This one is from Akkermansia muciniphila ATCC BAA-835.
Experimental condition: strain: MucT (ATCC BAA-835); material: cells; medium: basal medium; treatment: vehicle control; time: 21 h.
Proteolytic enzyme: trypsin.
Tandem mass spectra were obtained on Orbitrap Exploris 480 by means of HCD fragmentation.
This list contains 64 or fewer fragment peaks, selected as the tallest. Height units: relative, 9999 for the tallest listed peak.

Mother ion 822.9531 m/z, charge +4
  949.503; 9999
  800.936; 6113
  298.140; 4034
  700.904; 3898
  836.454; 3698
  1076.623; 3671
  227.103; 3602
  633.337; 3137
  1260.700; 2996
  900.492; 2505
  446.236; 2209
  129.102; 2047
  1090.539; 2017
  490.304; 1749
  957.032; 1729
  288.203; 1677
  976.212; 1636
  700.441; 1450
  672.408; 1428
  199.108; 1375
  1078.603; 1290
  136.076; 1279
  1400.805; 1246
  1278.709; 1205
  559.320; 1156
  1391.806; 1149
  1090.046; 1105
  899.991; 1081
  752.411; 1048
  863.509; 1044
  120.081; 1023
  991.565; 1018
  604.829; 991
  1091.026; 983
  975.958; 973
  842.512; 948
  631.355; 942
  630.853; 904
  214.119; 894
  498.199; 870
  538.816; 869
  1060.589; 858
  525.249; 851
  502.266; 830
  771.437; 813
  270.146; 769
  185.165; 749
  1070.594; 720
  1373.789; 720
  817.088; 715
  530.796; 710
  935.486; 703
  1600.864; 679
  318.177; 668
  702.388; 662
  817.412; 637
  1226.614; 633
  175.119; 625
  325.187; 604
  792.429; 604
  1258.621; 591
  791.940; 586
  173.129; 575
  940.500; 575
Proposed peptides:
1. KITFPIYQSLSIPEAPCPGGLPHAVLIGANGK - 0.99
Monoisotopic mass: 3287.7740 Da
Precursor error: +2.8 ppm
Matched intensity: 76%
Bond coverage: 17 of 31
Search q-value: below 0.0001
Neutral mass: 3287.783 Da
Residues whose order the peaks leave open: K1-F4, P5-I6, L10-S11, P13-E14, P18-L21, P22-H23, A24-V25, G28-A29, N30-K32
Labelled peaks: 120.081 Imm-F, 129.102 y_1-H2O, 136.076 Imm-Y, 199.108 internal-PE-CO, 227.103 internal-PE, 298.140 internal-PEA, 318.177 y_3, 325.187 internal-PGGL, 446.236 y_5, 490.304 b_4, 498.199 internal-PEAPC, 502.266 internal-PIYQ, 525.249 internal-PCPGGL, 530.796 b_9-H2O 2+, 538.816 y_11 2+, 559.320 y_6, 630.853 b_11-H2O 2+, 631.355 b_11-H2O 2+ M+1, 633.337 y_20 3+, 672.408 y_7, 700.441 b_6, 700.904 y_15 2+, 702.388 internal-PIYQSL, 752.411 y_16 2+, 792.429 y_17-NH3 2+, 800.936 y_17 2+, 836.454 y_18 2+, 842.512 y_9, 863.509 b_7, 940.500 y_20-H2O 2+, 949.503 y_20 2+, 991.565 b_8, 1060.589 b_9-H2O, 1076.623 y_11, 1078.603 b_9, 1260.700 b_11-H2O, 1278.709 b_11, 1373.789 b_12-H2O, 1391.806 b_12, 1400.805 y_15, 1600.864 y_17